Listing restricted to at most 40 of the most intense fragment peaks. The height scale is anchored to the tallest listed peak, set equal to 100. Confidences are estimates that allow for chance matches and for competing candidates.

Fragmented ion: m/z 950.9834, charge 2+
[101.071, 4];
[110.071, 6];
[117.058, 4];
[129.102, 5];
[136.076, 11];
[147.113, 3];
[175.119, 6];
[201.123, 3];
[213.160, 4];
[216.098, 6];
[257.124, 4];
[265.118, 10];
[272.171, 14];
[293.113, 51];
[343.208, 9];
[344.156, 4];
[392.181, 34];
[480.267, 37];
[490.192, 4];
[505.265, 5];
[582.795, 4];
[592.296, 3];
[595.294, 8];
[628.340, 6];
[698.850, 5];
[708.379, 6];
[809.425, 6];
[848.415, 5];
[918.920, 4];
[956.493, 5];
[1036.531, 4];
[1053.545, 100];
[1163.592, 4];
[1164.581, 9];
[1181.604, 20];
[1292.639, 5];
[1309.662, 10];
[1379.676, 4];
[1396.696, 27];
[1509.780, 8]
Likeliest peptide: YEVLSQQPFTLDHAPR [0.99]
Modifications: none | Calculated mass: 1899.9479 Da | Precursor error: +2.3 ppm | Intensity explained: 94% | Protein: Titin (TTN, Q8WZ42) | Position in protein: 33287-33302 | Neutral mass: 1899.952 Da
Ions assigned: immonium Q 101.071 | immonium H 110.071 | immonium Y 136.076 | y1+ 175.119 | int(LS) 201.123 | int(VL) 213.160 | int(SQ) 216.098 | int(QQ) 257.124 | a2+ 265.118 | y2+ 272.171 | b2+ 293.113 | y3+ 343.208 | int(SQQ) 344.156 | b3+ 392.181 | y4+ 480.267 | b4+ 505.265 | y10-NH3++ 582.795 | b5+ 592.296 | y5+ 595.294 | y12++ 698.850 | y6+ 708.379 | y7+ 809.425 | b7+ 848.415 | y8+ 956.493 | y9+ 1053.545 | y10-H2O+ 1163.592 | y10-NH3+ 1164.581 | y10+ 1181.604 | y11-NH3+ 1292.639 | y11+ 1309.662 | y12-NH3+ 1379.676 | y12+ 1396.696 | y13+ 1509.780

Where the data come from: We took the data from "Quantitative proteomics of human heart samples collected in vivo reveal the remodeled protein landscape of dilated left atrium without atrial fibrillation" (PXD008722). The origin of the sample is Homo sapiens. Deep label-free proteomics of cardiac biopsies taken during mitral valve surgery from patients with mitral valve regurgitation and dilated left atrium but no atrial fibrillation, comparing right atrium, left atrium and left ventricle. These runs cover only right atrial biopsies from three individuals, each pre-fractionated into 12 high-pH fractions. The sample: material: right atrium biopsy; clinical group: mitral valve regurgitation; fraction: 9. For digestion, trypsin was used. The instrument in this experiment was Q Exactive; ions were fragmented by HCD.